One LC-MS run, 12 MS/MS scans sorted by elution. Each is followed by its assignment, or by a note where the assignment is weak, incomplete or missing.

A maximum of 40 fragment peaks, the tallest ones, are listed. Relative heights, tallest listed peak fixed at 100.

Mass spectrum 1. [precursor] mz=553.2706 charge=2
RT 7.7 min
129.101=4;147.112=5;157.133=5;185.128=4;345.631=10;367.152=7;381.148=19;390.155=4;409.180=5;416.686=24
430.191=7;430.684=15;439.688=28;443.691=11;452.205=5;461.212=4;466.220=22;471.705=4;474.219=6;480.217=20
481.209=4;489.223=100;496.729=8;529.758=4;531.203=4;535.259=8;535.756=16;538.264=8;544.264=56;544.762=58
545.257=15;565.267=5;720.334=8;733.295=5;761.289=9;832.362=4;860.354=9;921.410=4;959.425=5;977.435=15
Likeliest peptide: LASNHEAVVK with a calcium ion in place of two protons (+37.947 Da); the site is not settled
Reliability: 0.90
Close rivals: none close
Measured neutral mass: 1104.527 Da
Fragment matches: 544.762: parent-NH3^2; 544.264: parent-H2O^2; 480.217: b9^2; 381.148: b7^2; 430.684: b8^2; 345.631: b6^2; 761.289: b7; 860.354: b8; 720.334: y6; 496.729: y9^2; 959.425: b9; 147.112: y1; 409.180: y7-NH3^2; 565.267: y5-H2O; 157.133: a2; 452.205: y8-H2O^2; 733.295: a7; 185.128: b2; 921.410: y8; 461.212: y8^2; 129.101: y1-H2O; 471.705: b9-NH3^2; 832.362: a8

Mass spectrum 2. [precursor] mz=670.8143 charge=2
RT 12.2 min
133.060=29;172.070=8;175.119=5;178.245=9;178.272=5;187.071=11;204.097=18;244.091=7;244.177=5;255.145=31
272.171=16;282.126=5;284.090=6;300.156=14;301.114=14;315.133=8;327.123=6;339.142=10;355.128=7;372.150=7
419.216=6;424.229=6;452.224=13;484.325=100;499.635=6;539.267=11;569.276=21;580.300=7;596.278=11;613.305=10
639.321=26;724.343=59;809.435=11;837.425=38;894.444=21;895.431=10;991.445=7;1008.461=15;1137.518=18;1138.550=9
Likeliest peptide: GSHGLSGQIGNEAN
Reliability: 0.99
Close rivals: none close
Chemical formula: C53H85N19O22 | Bond coverage: 9 of 13 | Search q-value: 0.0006 | Measured neutral mass: 1339.614 Da
Fragment matches: 724.343: b8; 837.425: b9; 133.060: y1; 894.444: b10; 569.276: b12^2; 204.097: y2; 1137.518: b12; 301.114: internal GNE; 452.224: b5; 187.071: y2-NH3; 596.278: b7; 539.267: b6; 339.142: b4; 172.070: internal GN; 315.133: y3-H2O; 372.150: internal GNEA; 991.445: b11-NH3; 424.229: a5; 419.216: b9^2

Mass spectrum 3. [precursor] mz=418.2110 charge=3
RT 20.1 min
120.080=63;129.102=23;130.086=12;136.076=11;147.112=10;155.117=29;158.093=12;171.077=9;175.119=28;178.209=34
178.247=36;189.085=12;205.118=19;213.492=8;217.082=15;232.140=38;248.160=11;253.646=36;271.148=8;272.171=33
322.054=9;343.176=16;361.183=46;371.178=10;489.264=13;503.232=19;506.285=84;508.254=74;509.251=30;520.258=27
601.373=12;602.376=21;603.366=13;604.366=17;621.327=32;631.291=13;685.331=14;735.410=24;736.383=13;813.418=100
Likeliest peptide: KMQDQLFEGR with an M+1 precursor
Reliability: 0.99
Close rivals: none close
Chemical formula: C53H86N16O17S | Bond coverage: 6 of 9 | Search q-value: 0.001 | Measured neutral mass: 1251.611 Da (M+1 peak)
Fragment matches: 508.254: y4; 120.080: imm. F; 361.183: y3; 232.140: y2; 621.327: y5; 175.119: y1; 503.232: b4; 343.176: y3-H2O; 631.291: b5; 158.093: y1-NH3; 371.178: b3-NH3

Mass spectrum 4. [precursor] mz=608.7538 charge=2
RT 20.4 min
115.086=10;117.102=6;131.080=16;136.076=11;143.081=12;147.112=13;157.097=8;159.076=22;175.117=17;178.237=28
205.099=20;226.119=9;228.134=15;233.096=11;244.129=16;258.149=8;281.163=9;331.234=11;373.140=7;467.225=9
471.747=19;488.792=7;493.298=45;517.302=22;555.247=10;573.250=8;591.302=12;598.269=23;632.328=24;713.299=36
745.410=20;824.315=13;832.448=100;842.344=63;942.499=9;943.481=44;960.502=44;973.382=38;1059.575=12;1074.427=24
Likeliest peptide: AATMEDMYER
Reliability: 0.99
Close rivals: none close
Chemical formula: C49H77N13O19S2 | Bond coverage: 7 of 9 | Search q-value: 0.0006 | Measured neutral mass: 1215.493 Da
Fragment matches: 842.344: y6; 973.382: y7; 713.299: y5; 1074.427: y8; 598.269: y4; 175.117: y1; 244.129: b3; 824.315: y6-H2O; 143.081: b2; 136.076: imm. Y; 115.086: a2; 226.119: b3-H2O; 467.225: y3

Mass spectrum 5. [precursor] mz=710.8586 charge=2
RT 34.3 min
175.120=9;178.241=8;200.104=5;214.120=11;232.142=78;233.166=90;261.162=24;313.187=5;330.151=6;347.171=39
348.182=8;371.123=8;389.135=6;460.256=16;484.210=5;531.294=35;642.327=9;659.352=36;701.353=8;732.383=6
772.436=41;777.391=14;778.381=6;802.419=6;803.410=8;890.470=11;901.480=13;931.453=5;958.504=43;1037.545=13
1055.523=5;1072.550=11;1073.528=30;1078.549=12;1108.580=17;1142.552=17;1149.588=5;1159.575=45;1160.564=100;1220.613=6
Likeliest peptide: QAAAMSLESARER with an M+1 precursor
Reliability: 0.60
Close rivals: none close
Measured neutral mass: 1419.703 Da (M+1 peak)
Fragment matches: 531.294: y4; 460.256: y3; 1078.549: y9; 175.120: y1; 701.353: parent-H2O^2; 1220.613: y11; 1149.588: y10; 200.104: b2

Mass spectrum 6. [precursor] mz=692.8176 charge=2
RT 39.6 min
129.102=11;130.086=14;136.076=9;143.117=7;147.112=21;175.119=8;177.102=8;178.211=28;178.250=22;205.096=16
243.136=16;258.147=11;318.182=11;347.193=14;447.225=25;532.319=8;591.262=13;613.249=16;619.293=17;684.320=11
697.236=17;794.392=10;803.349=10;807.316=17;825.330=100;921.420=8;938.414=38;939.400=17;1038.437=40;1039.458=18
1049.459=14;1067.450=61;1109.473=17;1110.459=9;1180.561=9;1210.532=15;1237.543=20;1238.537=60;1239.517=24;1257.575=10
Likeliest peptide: FGIEIPDEDAEK + a sodium ion in place of a proton (+21.982 Da) (site open)
Reliability: 0.90
Close rivals: none close
Measured neutral mass: 1383.621 Da
Fragment matches: 825.330: y7; 1067.450: y9; 1238.537: b11; 1038.437: b9; 938.414: y8; 447.225: b4; 147.112: y1; 1237.543: y11; 619.293: y11^2; 807.316: y7-H2O; 1109.473: b10; 205.096: b2; 613.249: y5; 243.136: internal IE; 1210.532: a11; 130.086: y1-NH3; 1049.459: y9-H2O; 347.193: y3; 258.147: y2-H2O; 129.102: y1-H2O; 318.182: b3; 177.102: a2

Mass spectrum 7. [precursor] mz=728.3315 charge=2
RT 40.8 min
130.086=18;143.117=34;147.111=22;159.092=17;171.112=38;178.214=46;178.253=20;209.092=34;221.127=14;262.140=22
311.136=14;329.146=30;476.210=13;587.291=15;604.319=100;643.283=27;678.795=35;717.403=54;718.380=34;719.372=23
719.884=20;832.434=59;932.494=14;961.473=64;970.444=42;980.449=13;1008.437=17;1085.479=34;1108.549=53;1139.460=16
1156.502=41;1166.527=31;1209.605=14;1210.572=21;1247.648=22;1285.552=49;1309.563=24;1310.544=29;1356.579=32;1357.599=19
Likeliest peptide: VAEADGAVWSWDK with a sodium ion in place of a proton (+21.982 Da); the site is not settled
Reliability: 0.90
Close rivals: none close
Measured neutral mass: 1454.648 Da
Fragment matches: 1285.552: y11; 1156.502: y10; 171.112: b2; 678.795: y12^2; 143.117: a2; 1085.479: y9; 1356.579: y12; 643.283: y11^2; 1309.563: b12; 147.111: y1; 262.140: y2; 130.086: y1-NH3; 159.092: imm. W; 1008.437: b10; 1139.460: y10-NH3; 980.449: a10

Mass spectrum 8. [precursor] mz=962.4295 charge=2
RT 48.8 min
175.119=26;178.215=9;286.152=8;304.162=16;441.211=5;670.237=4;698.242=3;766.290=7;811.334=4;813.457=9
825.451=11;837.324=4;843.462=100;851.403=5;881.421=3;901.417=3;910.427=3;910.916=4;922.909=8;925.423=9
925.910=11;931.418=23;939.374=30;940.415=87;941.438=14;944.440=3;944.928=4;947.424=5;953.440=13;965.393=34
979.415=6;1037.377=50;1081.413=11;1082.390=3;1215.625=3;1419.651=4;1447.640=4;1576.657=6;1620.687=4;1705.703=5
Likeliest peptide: unidentified
Measured neutral mass: 1922.844 Da

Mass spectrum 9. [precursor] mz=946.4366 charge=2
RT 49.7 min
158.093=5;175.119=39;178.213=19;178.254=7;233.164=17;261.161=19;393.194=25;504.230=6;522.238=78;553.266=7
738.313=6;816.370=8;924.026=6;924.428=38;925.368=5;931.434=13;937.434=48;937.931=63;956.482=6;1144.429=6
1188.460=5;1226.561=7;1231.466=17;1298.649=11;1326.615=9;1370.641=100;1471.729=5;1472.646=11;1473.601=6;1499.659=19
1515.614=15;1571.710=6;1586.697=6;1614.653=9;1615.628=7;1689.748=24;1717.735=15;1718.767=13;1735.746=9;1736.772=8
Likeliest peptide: LFVGNLSWNTTDESMR, carrying a sodium ion in place of a proton (+21.982 Da) at an undetermined site
Reliability: 0.30
Close rivals: none close
Measured neutral mass: 1890.859 Da
Fragment matches: 1370.641: b12; 522.238: y4; 937.931: parent-NH3^2; 937.434: parent-H2O^2; 175.119: y1; 393.194: y3; 1689.748: a15; 261.161: b2; 1499.659: b13; 233.164: a2; 1231.466: y10-NH3; 1515.614: y13-NH3; 1717.735: b15; 1614.653: y14-NH3; 816.370: y14^2; 1586.697: b14; 738.313: y12^2; 1144.429: y9-NH3; 504.230: y4-H2O; 158.093: y1-NH3

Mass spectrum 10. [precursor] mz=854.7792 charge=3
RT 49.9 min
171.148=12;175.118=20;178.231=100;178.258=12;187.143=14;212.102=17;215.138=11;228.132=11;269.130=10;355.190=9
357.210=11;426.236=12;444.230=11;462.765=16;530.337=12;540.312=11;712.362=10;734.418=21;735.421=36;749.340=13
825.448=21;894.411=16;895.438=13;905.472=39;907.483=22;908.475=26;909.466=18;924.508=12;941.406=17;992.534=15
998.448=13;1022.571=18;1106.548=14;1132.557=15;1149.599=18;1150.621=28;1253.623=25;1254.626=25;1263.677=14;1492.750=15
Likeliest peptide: VVQAGAN(deam)ALVAGSAVFNSPDYAQAIK
Reliability: 0.70
Close rivals: VVQ(deam)AGANALVAGSAVFNSPDYAQAIK, 0.15
The fragments leave the site open.
Measured neutral mass: 2561.316 Da
Fragment matches, taking the likeliest candidate: 905.472: y8; 1254.626: y11 isotope; 1253.623: y11; 907.483: b10-NH3; 825.448: b9; 1492.750: y14-H2O; 1106.548: y10; 171.148: a2; 924.508: b10; 228.132: internal VAG; 712.362: b8

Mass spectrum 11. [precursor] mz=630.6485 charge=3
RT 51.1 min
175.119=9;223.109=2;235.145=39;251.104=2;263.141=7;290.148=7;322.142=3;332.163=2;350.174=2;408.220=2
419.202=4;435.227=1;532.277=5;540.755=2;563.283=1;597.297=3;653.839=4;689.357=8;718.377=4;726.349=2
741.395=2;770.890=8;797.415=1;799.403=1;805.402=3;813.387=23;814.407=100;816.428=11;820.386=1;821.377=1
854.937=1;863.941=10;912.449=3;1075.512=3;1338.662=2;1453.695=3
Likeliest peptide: YVSYALLAGDPSVLEDR plus a sodium ion in place of a proton (+21.982 Da), site not determined
Reliability: 0.90
Close rivals: none close
Measured neutral mass: 1888.924 Da
Fragment matches: 814.407: y15^2; 235.145: a2; 863.941: y16^2; 175.119: y1; 689.357: y13^2; 770.890: y14^2; 290.148: y2; 263.141: b2; 532.277: y4; 653.839: y12^2; 718.377: y6; 805.402: y15-H2O^2; 1075.512: b10; 322.142: internal SYA; 597.297: y11^2; 223.109: internal SY-CO; 251.104: internal SY; 350.174: b3; 408.220: y7^2; 540.755: y10^2; 332.163: b3-H2O; 797.415: y7-H2O; 435.227: internal SYAL; 854.937: y16-H2O^2

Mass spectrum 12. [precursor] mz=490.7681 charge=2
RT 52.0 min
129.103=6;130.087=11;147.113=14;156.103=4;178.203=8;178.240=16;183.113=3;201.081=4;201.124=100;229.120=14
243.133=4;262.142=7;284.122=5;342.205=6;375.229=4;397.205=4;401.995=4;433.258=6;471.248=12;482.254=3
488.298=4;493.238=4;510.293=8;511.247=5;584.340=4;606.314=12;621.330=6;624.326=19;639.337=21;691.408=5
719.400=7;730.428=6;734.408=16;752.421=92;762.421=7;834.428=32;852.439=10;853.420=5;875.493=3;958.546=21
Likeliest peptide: no confident match
Measured neutral mass: 979.522 Da

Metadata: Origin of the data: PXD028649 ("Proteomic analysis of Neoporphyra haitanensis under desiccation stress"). The sample analysed here came from Pyropia haitanensis. Recorded for this sample: material: thalli; treatment: desiccation to 5% relative water content. Proteins were subjected to digestion with trypsin. Fragmentation was carried out by HCD, with Orbitrap Fusion Lumos as the instrument.